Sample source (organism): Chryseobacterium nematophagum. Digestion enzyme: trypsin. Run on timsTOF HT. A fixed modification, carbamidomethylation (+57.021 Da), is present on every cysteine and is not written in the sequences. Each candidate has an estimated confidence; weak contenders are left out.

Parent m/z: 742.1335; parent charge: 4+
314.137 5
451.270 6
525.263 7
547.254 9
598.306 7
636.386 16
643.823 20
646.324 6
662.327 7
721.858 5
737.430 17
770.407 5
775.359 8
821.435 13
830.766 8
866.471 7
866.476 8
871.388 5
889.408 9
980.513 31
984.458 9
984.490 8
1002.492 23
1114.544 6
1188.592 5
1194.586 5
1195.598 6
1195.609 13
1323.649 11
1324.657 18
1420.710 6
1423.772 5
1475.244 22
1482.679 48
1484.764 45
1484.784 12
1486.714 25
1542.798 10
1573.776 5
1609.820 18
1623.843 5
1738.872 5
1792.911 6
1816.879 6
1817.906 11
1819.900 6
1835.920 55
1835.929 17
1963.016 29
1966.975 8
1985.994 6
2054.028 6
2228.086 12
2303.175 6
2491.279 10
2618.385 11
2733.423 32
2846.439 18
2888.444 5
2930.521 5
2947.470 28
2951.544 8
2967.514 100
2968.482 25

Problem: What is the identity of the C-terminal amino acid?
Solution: Arginine (R)

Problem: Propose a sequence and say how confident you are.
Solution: TMDKAVENIKPESVVENTNETGKIYR (99%)

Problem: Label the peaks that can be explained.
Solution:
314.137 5 internal PES
451.270 6 y3
525.263 7 ?
547.254 9 b5
598.306 7 y10++
636.386 16 y5
643.823 20 ?
646.324 6 b6
662.327 7 ?
721.858 5 ?
737.430 17 y6
770.407 5 ?
775.359 8 b7
821.435 13 b15++
830.766 8 y22+++
866.471 7 y7
866.476 8 ?
871.388 5 b8-H2O
889.408 9 b8
980.513 31 y8
984.458 9 ?
984.490 8 b9-H2O
1002.492 23 b9
1114.544 6 ?
1188.592 5 ?
1194.586 5 ?
1195.598 6 ?
1195.609 13 y10
1323.649 11 ?
1324.657 18 y11
1420.710 6 ?
1423.772 5 ?
1475.244 22 ?
1482.679 48 ?
1484.764 45 ?
1484.784 12 ?
1486.714 25 ?
1542.798 10 b14
1573.776 5 ?
1609.820 18 y14
1623.843 5 b15-H2O
1738.872 5 y15
1792.911 6 ?
1816.879 6 ?
1817.906 11 y16-H2O
1819.900 6 ?
1835.920 55 y16
1835.929 17 ?
1963.016 29 ?
1966.975 8 ?
1985.994 6 b18
2054.028 6 ?
2228.086 12 ?
2303.175 6 y20-NH3
2491.279 10 ?
2618.385 11 y23
2733.423 32 y24
2846.439 18 y25-H2O
2888.444 5 ?
2930.521 5 ?
2947.470 28 ?
2951.544 8 ?
2967.514 100 ?
2968.482 25 ?

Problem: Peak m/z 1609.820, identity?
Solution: m/z 1609.820 is y14: the last 14 residues (SVVENTNETGKIYR), charge 1+.

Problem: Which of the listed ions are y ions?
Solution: y3, y5, y6, y7, y8, y10, y11, y14, y15, y16, y22, y23 and y24.